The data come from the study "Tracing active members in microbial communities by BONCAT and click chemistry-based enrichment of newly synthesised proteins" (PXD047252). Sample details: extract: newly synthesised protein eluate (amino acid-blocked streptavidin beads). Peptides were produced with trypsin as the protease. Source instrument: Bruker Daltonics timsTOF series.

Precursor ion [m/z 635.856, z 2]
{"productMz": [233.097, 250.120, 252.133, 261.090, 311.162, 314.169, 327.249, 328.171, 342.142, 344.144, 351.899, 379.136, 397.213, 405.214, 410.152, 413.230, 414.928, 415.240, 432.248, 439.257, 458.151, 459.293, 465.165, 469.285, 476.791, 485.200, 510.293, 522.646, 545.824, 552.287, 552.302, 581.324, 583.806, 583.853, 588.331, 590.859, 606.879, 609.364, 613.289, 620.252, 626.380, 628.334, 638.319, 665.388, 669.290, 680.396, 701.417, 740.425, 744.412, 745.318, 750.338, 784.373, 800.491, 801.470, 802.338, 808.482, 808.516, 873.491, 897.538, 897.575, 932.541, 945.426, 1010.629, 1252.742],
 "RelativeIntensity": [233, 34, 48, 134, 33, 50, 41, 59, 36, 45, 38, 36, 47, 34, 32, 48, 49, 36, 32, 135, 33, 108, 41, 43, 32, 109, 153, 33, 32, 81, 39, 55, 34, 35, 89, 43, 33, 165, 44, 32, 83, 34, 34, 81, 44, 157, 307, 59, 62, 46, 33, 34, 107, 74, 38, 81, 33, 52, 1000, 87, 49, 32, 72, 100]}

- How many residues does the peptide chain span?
  12 residues in total.

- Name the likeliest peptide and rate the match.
  EMLPVLEAVAKA (confidence 99%)

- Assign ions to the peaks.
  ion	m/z
a2	233.097
b2	261.090
int(LEA)	314.169
int(PVLE)	439.257
y5	459.293
int(PVLEA)	510.293
b5-H2O	552.287
y6	588.331
y7	701.417
y8	800.491
y9	897.538
y10	1010.629

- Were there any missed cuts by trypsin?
  1 left uncut: after K11.

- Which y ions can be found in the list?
  y5, y6, y7, y8, y9 and y10.